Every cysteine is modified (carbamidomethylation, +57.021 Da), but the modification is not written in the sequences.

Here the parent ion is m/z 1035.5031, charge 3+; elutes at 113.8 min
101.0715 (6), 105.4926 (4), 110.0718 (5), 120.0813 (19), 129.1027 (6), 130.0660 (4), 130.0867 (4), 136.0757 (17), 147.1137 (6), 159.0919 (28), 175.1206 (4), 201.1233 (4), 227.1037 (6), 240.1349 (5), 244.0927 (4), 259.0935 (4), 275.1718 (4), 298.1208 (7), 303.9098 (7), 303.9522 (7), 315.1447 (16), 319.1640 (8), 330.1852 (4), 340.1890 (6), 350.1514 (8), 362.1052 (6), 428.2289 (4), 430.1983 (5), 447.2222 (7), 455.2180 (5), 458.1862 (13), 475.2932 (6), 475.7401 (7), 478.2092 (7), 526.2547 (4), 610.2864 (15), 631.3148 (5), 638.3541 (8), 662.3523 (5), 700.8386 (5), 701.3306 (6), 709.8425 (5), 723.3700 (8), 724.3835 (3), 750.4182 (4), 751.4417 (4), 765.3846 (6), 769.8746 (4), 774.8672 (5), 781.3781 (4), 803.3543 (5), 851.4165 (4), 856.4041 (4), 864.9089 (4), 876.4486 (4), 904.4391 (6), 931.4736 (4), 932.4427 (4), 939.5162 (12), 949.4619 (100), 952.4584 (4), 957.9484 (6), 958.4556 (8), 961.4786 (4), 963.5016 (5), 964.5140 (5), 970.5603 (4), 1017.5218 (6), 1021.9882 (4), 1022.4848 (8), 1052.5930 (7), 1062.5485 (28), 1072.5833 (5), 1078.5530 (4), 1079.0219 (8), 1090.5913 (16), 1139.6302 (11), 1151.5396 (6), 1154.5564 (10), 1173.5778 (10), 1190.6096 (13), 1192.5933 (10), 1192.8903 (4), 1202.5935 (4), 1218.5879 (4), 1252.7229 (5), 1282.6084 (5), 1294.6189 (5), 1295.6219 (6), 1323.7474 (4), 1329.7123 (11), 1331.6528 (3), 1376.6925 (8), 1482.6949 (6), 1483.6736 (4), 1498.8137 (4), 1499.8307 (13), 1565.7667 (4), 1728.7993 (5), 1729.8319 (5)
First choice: LSFSNFAHLGQESFYWQLPEIYQGDK (99%)
Mods: none
Monoisotopic mass: 3103.4716 Da
Organism: Mus musculus
Measured neutral mass: 3103.487 Da
Order taken from the database: L1-S2, F3-H8, G10-Q11, P19-E20, G24-D25
Peak identities: 101.07 is immonium Q | 110.07 is immonium H | 120.08 is immonium F | 129.10 is y1-H2O | 130.09 is y1-NH3 | 136.08 is immonium Y | 147.11 is y1 | 159.09 is immonium W | 201.12 is b2 | 227.10 is PE internal | 315.14 is WQ internal | 319.16 is y3 | 330.19 is b3-H2O | 340.19 is LPE internal | 350.15 is YW internal | 428.23 is WQL internal | 430.20 is y4-NH3 | 447.22 is y4 | 478.21 is YWQ internal | 610.29 is y5 | 631.31 is PEIYQ internal | 700.84 is b13-H2O(2+) | 701.33 is b13-NH3(2+) | 709.84 is b13(2+) | 723.37 is y6 | 774.87 is b14-NH3(2+) | 856.40 is b15-NH3(2+) | 864.91 is b15(2+) | 904.44 is b8 | 932.44 is y8-NH3 | 949.46 is y8 | 957.95 is b16(2+) | 958.46 is b16(2+) isotope | 1017.52 is b9 | 1021.99 is b17(2+) | 1022.48 is b17(2+) isotope | 1062.55 is y9 | 1173.58 is y10-NH3 | 1190.61 is y10 | 1202.59 is b11 | 1331.65 is b12 | 1376.69 is y11 | 1565.77 is b14 | 1728.80 is b15

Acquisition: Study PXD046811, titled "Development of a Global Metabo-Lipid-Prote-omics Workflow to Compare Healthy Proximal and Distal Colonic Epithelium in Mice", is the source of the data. The analysed material came from Mus musculus. Sample details: genotype: wild type; health: healthy. The proteins underwent trypsin digestion. Instrument and fragmentation method: Q Exactive HF-X, HCD.